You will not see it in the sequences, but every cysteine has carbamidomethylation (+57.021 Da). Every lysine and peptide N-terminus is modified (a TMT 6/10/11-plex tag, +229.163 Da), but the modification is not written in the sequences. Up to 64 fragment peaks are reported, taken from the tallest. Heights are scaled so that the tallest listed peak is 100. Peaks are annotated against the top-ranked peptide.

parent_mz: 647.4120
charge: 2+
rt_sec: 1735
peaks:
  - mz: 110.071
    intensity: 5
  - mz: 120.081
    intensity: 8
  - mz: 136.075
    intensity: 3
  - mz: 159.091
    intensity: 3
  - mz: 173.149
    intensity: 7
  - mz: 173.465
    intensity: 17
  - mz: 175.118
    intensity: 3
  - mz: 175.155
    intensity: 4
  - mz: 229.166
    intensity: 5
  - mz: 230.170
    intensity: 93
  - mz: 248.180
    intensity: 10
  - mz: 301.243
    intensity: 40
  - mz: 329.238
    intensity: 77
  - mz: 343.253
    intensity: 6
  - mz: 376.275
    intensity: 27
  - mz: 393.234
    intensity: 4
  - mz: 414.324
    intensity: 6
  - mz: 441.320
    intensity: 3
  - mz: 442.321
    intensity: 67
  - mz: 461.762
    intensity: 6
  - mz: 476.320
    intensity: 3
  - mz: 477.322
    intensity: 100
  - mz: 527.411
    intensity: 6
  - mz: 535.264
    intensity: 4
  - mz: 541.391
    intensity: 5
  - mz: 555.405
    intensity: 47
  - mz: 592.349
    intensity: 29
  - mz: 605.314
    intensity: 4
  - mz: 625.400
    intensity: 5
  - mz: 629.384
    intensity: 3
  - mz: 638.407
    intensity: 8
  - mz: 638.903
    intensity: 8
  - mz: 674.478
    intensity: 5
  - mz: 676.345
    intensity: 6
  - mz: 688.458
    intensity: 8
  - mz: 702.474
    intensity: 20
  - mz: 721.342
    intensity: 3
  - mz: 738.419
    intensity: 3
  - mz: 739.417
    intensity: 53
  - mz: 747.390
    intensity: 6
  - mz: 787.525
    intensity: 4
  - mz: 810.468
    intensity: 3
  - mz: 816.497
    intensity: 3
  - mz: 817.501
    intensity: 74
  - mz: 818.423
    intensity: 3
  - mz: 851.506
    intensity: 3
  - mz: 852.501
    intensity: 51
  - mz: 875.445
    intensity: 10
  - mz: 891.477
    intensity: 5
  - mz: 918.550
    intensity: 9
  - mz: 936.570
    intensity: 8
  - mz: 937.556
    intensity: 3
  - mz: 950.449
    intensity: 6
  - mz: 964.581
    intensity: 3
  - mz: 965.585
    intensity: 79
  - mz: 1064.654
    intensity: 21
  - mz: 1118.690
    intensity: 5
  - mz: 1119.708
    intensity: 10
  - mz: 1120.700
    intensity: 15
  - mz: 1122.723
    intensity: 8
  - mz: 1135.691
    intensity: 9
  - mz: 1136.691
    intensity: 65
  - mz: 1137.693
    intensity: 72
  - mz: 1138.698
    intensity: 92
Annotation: imm. F = 120.081 | intact tag = 230.170 | a1 = 301.243 | b1 = 329.238 | y1 = 376.275 | a2 = 414.324 | b2 = 442.321 | y2 = 477.322 | a3 = 527.411 | b3 = 555.405 | y3 = 592.349 | p-H2O^2 = 638.407 | p-NH3^2 = 638.903 | a4 = 674.478 | b4 = 702.474 | y4 = 739.417 | b5 = 817.501 | y5 = 852.501 | b6 = 918.550 | y6 = 965.585
Plausible peptides:
* VLLFDTK (99%)
Intensity explained: 63%
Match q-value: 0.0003
Protein's organism: Chaetomium thermophilum
Residues the ladder does not order: none

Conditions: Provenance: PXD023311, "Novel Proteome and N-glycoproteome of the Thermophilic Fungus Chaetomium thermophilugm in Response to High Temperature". Source organism: Thermochaetoides thermophila. Peptides were produced with trypsin as the protease. Note that the data were acquired on Q Exactive Plus with HCD fragmentation.